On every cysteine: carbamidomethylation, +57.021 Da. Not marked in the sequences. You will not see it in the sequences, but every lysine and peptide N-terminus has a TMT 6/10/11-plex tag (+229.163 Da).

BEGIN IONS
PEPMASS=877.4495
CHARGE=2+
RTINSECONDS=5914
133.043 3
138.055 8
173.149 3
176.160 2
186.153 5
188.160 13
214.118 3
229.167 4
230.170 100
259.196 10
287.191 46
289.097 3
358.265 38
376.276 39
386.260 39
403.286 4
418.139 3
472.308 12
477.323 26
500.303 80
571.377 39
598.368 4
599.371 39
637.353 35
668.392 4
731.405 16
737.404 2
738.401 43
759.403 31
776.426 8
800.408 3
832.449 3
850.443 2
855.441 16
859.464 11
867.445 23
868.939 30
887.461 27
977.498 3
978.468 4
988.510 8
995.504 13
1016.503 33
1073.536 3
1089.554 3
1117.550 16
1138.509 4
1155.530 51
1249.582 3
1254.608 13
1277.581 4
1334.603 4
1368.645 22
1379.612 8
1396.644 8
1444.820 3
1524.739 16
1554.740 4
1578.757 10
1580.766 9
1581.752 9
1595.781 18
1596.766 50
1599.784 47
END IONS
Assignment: GVNVCQETCTK
How sure: almost certain, 99%
Chemical formula: C66[13C]8H126N18[15N]2O24S2
Precursor error: -3.4 ppm
Intensity explained: 76%
Backbone bonds with an ion: 10 of 10
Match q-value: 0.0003
Protein match: Plasma kallikrein (KLKB1, P03952)
Protein positions: 314-324
Protein's organism: Homo sapiens
Neutral mass: 1752.884 Da
Interpreted peaks:
ion	m/z
y1+	376.276
y2+	477.323
y3+	637.353
y4+	738.401
y5+	867.445
y6+	995.504
y7+	1155.530
y8+	1254.608
y9+	1368.645
b1+	287.191
b2+	386.260
b3+	500.303
b4+	599.371
b5+	759.403
b6+	887.461
b7+	1016.503
b8+	1117.550
b9+	1277.581
y6-H2O+	977.498
y6-NH3+	978.468
y7-NH3+	1138.509
a1+	259.196
a2+	358.265
a3+	472.308
a4+	571.377
a5+	731.405
a6+	859.464
a7+	988.510
a8+	1089.554
a9+	1249.582
prec-NH3++	868.939
int. VN	214.118
int. CQ	289.097
int. CQE	418.139
imm. C(cam)	133.043
whole tag	230.170

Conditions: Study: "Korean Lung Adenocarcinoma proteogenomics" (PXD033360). The biological material was derived from Homo sapiens. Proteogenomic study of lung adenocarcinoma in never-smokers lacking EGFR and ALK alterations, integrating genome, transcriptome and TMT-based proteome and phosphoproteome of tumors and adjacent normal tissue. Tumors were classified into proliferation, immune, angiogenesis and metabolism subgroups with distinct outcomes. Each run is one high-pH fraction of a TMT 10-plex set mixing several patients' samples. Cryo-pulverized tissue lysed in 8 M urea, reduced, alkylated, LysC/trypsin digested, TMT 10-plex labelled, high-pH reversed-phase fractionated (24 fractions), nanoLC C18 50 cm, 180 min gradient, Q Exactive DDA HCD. Recorded for this sample: material: lung tissue; clinical group: never-smoker lung adenocarcinoma without EGFR or ALK alteration; extract: tryptic peptides, high-pH reversed-phase fraction, global proteome; fraction: 10. Proteins were subjected to digestion with trypsin. The measurements used Q Exactive as the mass spectrometer and HCD for fragmentation.